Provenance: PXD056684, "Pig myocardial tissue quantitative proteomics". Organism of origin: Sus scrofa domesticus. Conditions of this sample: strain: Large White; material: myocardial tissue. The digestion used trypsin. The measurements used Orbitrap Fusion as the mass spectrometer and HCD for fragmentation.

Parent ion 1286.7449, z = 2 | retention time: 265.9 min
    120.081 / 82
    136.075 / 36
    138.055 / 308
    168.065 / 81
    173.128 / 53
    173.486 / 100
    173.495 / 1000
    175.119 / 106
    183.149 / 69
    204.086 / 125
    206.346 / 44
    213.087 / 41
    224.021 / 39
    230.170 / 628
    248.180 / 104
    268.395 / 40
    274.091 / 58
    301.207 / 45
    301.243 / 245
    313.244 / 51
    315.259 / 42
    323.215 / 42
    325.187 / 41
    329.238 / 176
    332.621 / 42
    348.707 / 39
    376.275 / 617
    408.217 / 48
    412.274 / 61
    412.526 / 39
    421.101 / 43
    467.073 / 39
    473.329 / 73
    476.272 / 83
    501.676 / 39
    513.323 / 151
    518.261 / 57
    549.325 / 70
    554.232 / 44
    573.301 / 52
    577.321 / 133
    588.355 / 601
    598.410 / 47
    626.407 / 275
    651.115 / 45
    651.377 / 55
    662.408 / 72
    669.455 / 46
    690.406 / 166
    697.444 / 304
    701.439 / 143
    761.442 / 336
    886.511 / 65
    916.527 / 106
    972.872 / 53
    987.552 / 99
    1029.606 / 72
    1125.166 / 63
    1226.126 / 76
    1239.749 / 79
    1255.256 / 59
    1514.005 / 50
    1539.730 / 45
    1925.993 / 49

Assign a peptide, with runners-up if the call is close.
(+229.16)-VM(+15.99)TIAPGLFGTPLLNTLPDK(+229.16)
Estimated confidence: 0.99

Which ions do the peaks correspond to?
120.081 [immonium F]; 230.170 [tag ion]; 301.243 [a1]; 329.238 [b1]; 376.275 [y1]; 412.274 [b2-CH4SO]; 476.272 [b2]; 513.323 [b3-CH4SO]; 549.325 [a3]; 573.301 [internal-PGLFGT]; 577.321 [b3]; 588.355 [y3]; 626.407 [b4-CH4SO]; 662.408 [a4]; 690.406 [b4]; 697.444 [b5-CH4SO]; 701.439 [y4]; 761.442 [b5]; 916.527 [y6]; 1029.606 [y7]; 1239.749 [y9]

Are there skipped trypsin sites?
No missed sites.

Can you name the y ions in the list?
y1, y3, y4, y6, y7 and y9.

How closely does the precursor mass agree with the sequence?
Theoretical m/z 1286.7449; mass error 0.0 ppm.

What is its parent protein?
3-hydroxyacyl-CoA dehydrogenase type-2 (HSD17B10, A0A8D1WB63), residues 225 to 244.